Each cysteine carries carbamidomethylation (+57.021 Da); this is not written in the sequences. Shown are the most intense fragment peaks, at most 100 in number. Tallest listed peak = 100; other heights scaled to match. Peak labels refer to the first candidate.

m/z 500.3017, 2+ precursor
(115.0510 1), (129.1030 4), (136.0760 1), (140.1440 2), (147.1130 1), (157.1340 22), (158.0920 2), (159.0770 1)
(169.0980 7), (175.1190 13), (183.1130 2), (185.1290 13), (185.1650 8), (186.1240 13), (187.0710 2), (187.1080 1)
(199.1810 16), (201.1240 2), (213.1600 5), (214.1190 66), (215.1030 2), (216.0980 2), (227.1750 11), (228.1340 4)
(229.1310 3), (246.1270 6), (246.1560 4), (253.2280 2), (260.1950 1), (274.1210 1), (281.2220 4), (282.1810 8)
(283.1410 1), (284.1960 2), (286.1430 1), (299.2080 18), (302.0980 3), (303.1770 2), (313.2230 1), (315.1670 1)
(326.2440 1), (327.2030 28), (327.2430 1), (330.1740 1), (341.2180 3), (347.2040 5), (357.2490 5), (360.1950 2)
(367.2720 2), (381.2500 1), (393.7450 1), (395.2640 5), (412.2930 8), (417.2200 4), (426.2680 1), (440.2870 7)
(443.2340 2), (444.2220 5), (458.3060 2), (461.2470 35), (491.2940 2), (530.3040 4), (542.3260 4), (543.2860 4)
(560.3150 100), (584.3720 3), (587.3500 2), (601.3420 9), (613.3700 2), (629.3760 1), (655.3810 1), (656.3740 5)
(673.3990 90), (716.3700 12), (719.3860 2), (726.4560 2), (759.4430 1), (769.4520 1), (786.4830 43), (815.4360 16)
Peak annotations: {"115.0510": "b2", "158.0920": "y1-NH3", "175.1190": "y1", "185.1650": "int. VL-CO", "186.1240": "a3", "199.1810": "int. LL-CO", "213.1600": "int. VL", "214.1190": "b3", "216.0980": "int. NT", "227.1750": "int. LL", "229.1310": "y2-NH3", "246.1560": "y2", "299.2080": "a4", "315.1670": "int. VNT", "326.2440": "int. VLL", "327.2030": "b4", "330.1740": "y3-NH3", "347.2040": "y3", "393.7450": "y7++", "412.2930": "a5", "440.2870": "b5", "443.2340": "y4-H2O", "444.2220": "y4-NH3", "461.2470": "y4", "491.2940": "precursor-H2O++", "543.2860": "y5-NH3", "560.3150": "y5", "656.3740": "y6-NH3", "673.3990": "y6", "769.4520": "y7-NH3", "786.4830": "y7"}
Candidate peptides:
1. GGVLLVNTAR	0.99
Mods: none; Elemental formula: C43H78N14O13; Share of listed intensity explained: 73%; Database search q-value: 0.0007; From protein: Acetyltransferase family protein (C7S16_1719, A0AAW9CXB6)

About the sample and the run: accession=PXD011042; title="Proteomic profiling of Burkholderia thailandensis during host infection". The study's record names Homo sapiens and Burkholderia thailandensis. The study applies BONCAT labelling (azidonorleucine incorporated through an engineered methionyl-tRNA synthetase, then biotin click chemistry and streptavidin enrichment) to Burkholderia thailandensis. It profiles the bacterial proteome during infection of A549 human lung epithelial cells and compares it with bacterial monoculture in LB. Input lysates and enriched eluates were analysed, with three biological replicates per condition for the quantitative comparison. Experimental condition: extract: total lysate (input); fraction: gel band 9. Proteins were proteolysed with trypsin. Analysis was carried out on Q Exactive.